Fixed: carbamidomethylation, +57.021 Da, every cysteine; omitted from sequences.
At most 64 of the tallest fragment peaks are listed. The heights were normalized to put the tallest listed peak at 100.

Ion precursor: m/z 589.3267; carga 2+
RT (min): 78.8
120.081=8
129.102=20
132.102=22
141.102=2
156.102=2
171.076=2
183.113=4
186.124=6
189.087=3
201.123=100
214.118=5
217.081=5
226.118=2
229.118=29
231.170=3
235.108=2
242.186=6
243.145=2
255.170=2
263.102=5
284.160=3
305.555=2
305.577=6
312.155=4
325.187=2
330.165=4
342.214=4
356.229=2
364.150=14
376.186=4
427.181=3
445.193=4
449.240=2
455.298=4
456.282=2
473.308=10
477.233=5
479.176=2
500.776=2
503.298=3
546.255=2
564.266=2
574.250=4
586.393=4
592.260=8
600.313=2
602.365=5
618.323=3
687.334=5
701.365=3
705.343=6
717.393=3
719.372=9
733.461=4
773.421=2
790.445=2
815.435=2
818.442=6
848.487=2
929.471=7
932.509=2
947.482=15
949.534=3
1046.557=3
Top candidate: DLTDFLKNVL (0.99)
Modifications: none | Chemical formula: C54H88N12O17 | Error: -0.2 ppm | Bonds covered: 7 of 9 | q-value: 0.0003 | Protein: Collagen alpha-3(VI) chain (Col6a3, E9PWQ3) | Residues: 2570-2579 | Organism: Mus musculus | Peptide ends: one end was not made by the enzyme
Peak identities: 132.102 (y1) | 231.170 (y2) | 473.308 (y4) | 586.393 (y5) | 733.461 (y6) | 848.487 (y7) | 949.534 (y8) | 229.118 (b2) | 330.165 (b3) | 445.193 (b4) | 592.260 (b5) | 705.343 (b6) | 947.482 (b8) | 1046.557 (b9) | 455.298 (y4-H2O) | 456.282 (y4-NH3) | 932.509 (y8-NH3) | 312.155 (b3-H2O) | 427.181 (b4-H2O) | 574.250 (b5-H2O) | 687.334 (b6-H2O) | 815.435 (b7-H2O) | 929.471 (b8-H2O) | 201.123 (a2) | 564.266 (a5) | 186.124 (int(NV-CO)) | 189.087 (int(TD-CO)) | 214.118 (int(NV)) | 217.081 (int(TD)) | 235.108 (int(DF-CO)) | 242.186 (int(LK)) | 243.145 (int(KN)) | 263.102 (int(DF)) | 342.214 (int(KNV)) | 356.229 (int(LKN)) | 364.150 (int(TDF)) | 376.186 (int(DFL)) | 477.233 (int(LTDF)) | 503.298 (int(FLKN)) | 120.081 (Imm-F)

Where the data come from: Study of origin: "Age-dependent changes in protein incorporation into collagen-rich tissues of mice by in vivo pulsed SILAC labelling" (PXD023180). Sample: Mus musculus. The protease here was trypsin. Fragmentation was done with HCD.